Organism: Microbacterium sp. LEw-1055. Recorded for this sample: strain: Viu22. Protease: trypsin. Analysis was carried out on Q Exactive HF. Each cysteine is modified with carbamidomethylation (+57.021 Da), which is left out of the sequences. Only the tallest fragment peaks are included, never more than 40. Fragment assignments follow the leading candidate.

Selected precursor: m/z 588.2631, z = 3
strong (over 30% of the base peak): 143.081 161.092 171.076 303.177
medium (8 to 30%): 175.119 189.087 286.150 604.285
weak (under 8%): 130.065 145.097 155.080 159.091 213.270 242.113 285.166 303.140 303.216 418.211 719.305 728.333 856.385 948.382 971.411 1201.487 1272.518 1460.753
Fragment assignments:
175.119 y1
303.177 y2
604.285 y4
719.305 y5
948.382 y8
189.087 b2
285.166 y2-18
286.150 y2-17
171.076 b2-18
242.113 b3-18
161.092 a2
159.091 imm. W
Best hit: STAGDNRLGGDDWDQR (probable)
Mods: none
Theoretical neutral mass: 1761.7667 Da
Matched intensity: 72%
Observed mass: 1761.767 Da
Residues the ladder does not order: S1-T2, A3-L8, G9-D11, W13-D14